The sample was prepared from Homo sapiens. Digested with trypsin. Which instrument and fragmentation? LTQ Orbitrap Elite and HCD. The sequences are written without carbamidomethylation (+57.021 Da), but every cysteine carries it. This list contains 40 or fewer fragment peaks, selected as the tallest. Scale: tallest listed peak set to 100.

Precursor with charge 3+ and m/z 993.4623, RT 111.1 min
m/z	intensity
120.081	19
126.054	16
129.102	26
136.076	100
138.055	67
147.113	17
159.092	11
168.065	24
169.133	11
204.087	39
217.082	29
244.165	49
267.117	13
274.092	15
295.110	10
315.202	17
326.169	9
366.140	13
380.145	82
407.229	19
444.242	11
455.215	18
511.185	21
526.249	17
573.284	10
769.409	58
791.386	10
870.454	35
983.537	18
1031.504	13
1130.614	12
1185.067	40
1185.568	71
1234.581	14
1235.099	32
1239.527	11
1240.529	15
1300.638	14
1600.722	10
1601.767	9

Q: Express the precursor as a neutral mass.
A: 2977.365 Da, the result of (m/z minus 1.00728) times 3.

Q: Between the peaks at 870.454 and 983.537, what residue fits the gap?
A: For a gap of 113.083, the match is leucine or isoleucine (L/I), with residue mass 113.084.

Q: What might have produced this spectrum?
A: TDYMVGSYGPRAEEYEFLTPVEEAPK (firm)

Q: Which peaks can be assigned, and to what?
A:
136.076,imm. Y
380.145,b3
1185.568,y21^2 isotope
769.409,y7
244.165,y2
1185.067,y21^2
870.454,y8
217.082,b2
129.102,y1-H2O
511.185,b4
120.081,imm. F
455.215,internal-PVEE
983.537,y9
526.249,internal-PVEEA
147.113,y1
315.202,y3
1031.504,y18^2
267.117,internal-YM-CO
1130.614,y10
444.242,y4
295.110,internal-YM
573.284,y5
326.169,internal-PVE

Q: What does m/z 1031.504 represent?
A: m/z 1031.504 represents y18^2, namely the last 18 residues (GPRAEEYEFLTPVEEAPK), charge 2+.

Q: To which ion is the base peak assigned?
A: That's imm. Y at m/z 136.076, in other words the immonium ion of tyrosine.

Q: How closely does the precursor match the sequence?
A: Calculation gives m/z 993.4637, hence an error of -1.4 ppm.